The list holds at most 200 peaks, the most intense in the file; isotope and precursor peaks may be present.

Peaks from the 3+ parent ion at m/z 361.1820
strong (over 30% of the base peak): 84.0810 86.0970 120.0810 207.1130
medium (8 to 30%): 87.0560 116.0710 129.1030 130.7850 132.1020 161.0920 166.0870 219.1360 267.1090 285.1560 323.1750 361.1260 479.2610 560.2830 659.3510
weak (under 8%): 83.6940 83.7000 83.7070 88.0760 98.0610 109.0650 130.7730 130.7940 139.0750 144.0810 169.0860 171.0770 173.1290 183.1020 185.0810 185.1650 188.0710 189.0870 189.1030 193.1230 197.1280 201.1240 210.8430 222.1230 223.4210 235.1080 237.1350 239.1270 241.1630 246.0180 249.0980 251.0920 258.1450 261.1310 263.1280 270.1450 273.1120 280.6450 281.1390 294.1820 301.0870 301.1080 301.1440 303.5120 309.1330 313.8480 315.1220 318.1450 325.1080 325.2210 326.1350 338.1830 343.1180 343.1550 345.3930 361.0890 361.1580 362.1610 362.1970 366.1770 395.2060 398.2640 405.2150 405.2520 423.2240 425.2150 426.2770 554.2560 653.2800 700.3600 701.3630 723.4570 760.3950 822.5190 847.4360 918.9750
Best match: SFSTVHEKF
How sure: almost certain, 99%
Next best: none in contention
PTMs: none
Elemental formula: C50H72N12O15
Theoretical neutral mass: 1080.5240 Da
Precursor mass error: +0.1 ppm
Matched intensity: 45%
Bond coverage: 7 of 8
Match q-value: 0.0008
Taxon: Homo sapiens
Identified fragments: 84.0810: K-NH3 immonium | 120.0810: F immonium | 166.0870: y1 | 207.1130: a2 | 235.1080: b2 | 280.6450: y4++ | 294.1820: y2 | 338.1830: int TVH | 366.1770: int VHE | 395.2060: int HEK | 405.2150: y3-H2O | 423.2240: y3 | 425.2150: int STVH | 560.2830: y4 | 659.3510: y5 | 760.3950: y6 | 847.4360: y7

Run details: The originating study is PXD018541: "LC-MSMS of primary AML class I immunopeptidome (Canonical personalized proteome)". Biological source: Homo sapiens. Conditions of this sample: material: leukemic blasts; clinical group: acute myeloid leukemia; extract: MHC class I peptides. No protease was added before measurement. Spectrometer: Q Exactive HF.